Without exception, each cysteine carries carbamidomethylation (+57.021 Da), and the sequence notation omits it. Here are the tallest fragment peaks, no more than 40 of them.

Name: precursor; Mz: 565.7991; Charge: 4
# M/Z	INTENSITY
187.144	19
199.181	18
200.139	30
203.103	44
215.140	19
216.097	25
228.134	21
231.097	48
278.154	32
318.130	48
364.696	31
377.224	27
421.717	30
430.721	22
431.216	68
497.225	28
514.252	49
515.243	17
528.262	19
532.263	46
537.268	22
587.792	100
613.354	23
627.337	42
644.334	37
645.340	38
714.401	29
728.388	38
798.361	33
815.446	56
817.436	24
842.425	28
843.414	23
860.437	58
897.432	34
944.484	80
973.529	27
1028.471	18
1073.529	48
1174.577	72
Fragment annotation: 278.154 y2; 377.224 y3; 613.354 y5; 714.401 y6; 815.446 y7; 944.484 y8; 1073.529 y9; 537.268 y9++; 1174.577 y10; 587.792 y10++; 644.334 y11++; 318.130 b2; 431.216 b3; 532.263 b4; 645.340 b5; 860.437 b7; 430.721 b7++; 973.529 b8; 528.262 y9-H2O++; 514.252 b4-H2O; 627.337 b5-H2O; 728.388 b6-H2O; 364.696 b6-H2O++; 842.425 b7-H2O; 843.414 b7-NH3; 421.717 b7-H2O++; 187.144 int(IT-CO); 200.139 int(NL-CO); 203.103 int(TT); 215.140 int(IT); 216.097 int(TN); 228.134 int(NL); 231.097 int(TE)
Top hit: [+43.0058]-HHITLTNLITEETTHVVMK
Est. probability: 0.99
Alternatives: n/a
Formula: C98H162N28O31S
Mass error: -0.4 ppm
Matched intensity: 88%
Organism: Homo sapiens

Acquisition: Organism of origin: Homo sapiens. Experimental condition: strain: U2OS; treatment: hydroxyurea; time: 24 h; extract: His10-SUMO-2 conjugate purification (denaturing). The digesting enzyme was trypsin. The experiment used HCD for fragmentation.